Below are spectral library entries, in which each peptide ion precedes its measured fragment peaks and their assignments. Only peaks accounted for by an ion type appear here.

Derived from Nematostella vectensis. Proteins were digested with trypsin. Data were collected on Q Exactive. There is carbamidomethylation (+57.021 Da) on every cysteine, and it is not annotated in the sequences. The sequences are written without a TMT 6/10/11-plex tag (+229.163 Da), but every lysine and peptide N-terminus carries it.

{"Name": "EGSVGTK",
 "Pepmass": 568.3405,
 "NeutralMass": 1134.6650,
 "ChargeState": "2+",
 "mass": [230.170, 331.217, 359.212, 376.275, 388.239, 416.233, 475.270, 477.322, 485.256, 503.265, 534.344, 559.333, 574.338, 584.322, 602.333, 633.411, 659.354, 720.444, 732.407, 759.457, 760.401, 777.465],
 "h": [100, 24, 35, 23, 2, 12, 9, 12, 2, 31, 44, 18, 14, 3, 24, 16, 13, 10, 5, 2, 12, 39],
 "label": ["cleaved tag", "a1", "b1", "y1", "a2", "b2", "a3", "y2", "b3-H2O", "b3", "y3", "precursor-H2O++", "a4", "b4-H2O", "b4", "y4", "b5", "y5", "a6", "y6-H2O", "b6", "y6"]}
Conf.: 99%

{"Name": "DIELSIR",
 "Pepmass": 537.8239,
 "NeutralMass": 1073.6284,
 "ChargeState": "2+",
 "mass": [102.055, 112.087, 158.092, 173.128, 175.119, 183.112, 201.123, 230.170, 243.134, 271.176, 288.203, 345.196, 358.208, 375.234, 430.285, 443.248, 458.280, 471.292, 488.318, 528.816, 559.328, 587.322, 617.360, 672.412, 700.406, 730.444, 759.444, 769.427, 787.438, 882.510],
 "h": [4, 11, 23, 15, 100, 3, 8, 28, 5, 14, 7, 40, 8, 6, 6, 2, 21, 5, 34, 16, 9, 73, 10, 8, 38, 58, 8, 30, 59, 5],
 "label": ["E immonium", "R-NH3 immonium", "y1-NH3", "internal LS-CO", "y1", "internal LS-H2O", "internal LS", "cleaved tag", "internal IE", "y2-NH3", "y2", "b1", "y3-NH3", "y3", "a2", "internal IELS", "b2", "y4-NH3", "y4", "precursor-H2O++", "a3", "b3", "y5", "a4", "b4", "y6", "a5", "b5-H2O", "b5", "b6-H2O"]}
Conf.: 99%

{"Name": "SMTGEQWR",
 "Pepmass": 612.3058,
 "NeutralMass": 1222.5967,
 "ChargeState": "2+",
 "mass": [101.071, 102.055, 112.087, 158.092, 175.118, 230.169, 289.206, 317.201, 344.170, 361.196, 420.246, 448.242, 472.230, 489.255, 549.288, 606.309, 675.319, 707.357, 735.352, 776.366, 835.413, 863.410, 907.406],
 "h": [10, 12, 15, 27, 77, 100, 7, 23, 18, 5, 7, 14, 5, 21, 15, 18, 6, 18, 48, 11, 12, 39, 13],
 "label": ["Q immonium", "E immonium", "R-NH3 immonium", "y1-NH3", "y1", "cleaved tag", "a1", "b1", "y2-NH3", "y2", "a2", "b2", "y3-NH3", "y3", "b3", "b4", "y5", "a5", "b5", "y6", "a6", "b6", "y7"]}
Conf.: 99%

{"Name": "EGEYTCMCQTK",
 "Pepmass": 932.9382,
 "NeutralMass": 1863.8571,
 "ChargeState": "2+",
 "mass": [133.043, 230.169, 289.095, 331.217, 359.212, 376.275, 416.233, 477.322, 517.280, 545.275, 588.353, 605.380, 680.342, 708.337, 765.412, 781.389, 791.374, 809.385, 896.451, 941.420, 969.416, 1056.481, 1072.460, 1100.457, 1157.529, 1232.491, 1260.486, 1320.591, 1360.550, 1388.545, 1489.596, 1506.652],
 "h": [4, 100, 4, 19, 33, 35, 10, 28, 16, 45, 4, 14, 10, 20, 20, 6, 3, 15, 14, 9, 17, 19, 5, 13, 17, 7, 10, 15, 5, 12, 7, 17],
 "label": ["C(cam) immonium", "cleaved tag", "internal CQ", "a1", "b1", "y1", "b2", "y2", "a3", "b3", "y3-NH3", "y3", "a4", "b4", "y4", "a5", "b5-H2O", "b5", "y5", "a6", "b6", "y6", "a7", "b7", "y7", "a8", "b8", "y8", "a9", "b9", "b10", "y10"]}
Conf.: 99%